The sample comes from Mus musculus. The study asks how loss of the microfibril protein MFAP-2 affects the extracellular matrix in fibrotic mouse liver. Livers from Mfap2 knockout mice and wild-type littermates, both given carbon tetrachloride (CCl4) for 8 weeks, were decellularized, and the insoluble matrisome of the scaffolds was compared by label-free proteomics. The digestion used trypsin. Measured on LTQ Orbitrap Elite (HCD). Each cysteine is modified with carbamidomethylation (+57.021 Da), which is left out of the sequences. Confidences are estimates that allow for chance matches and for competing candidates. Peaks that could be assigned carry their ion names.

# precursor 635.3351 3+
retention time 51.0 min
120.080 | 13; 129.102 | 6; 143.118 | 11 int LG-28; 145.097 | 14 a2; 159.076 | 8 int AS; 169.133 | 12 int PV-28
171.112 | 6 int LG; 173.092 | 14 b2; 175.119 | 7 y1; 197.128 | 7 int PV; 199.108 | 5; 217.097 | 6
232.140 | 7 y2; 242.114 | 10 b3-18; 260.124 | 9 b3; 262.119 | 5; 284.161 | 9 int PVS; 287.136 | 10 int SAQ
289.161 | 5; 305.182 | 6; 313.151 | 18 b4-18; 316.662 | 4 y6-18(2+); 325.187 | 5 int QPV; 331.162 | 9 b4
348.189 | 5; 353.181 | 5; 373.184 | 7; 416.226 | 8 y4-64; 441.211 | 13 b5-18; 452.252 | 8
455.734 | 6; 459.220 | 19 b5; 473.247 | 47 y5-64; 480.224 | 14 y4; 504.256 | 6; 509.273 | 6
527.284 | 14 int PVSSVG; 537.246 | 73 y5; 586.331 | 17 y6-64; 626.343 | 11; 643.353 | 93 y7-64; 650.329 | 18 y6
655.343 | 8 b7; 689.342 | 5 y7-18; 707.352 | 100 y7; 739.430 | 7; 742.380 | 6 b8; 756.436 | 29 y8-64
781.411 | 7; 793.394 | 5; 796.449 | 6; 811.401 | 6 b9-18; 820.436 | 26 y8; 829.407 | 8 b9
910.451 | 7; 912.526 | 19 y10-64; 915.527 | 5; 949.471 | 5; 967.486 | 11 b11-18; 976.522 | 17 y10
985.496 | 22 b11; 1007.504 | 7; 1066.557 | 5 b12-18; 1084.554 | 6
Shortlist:
1. TASAQPVSSVGVLGLGTM[Oxidation]GR | 0.99
Formula: C79H138N24O28S
Mass error: +0.1 ppm
Share of listed intensity explained: 83%
Cleavages seen: 16 of 19
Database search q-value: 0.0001
Protein's organism: Mus musculus
Measured neutral mass: 1902.983 Da
Probably co-isolated: FNPETDFLTGK [z=2] - b2 at 262.119; y3 at 305.182; y7 at 781.411; y8 at 910.451; y9 at 1007.504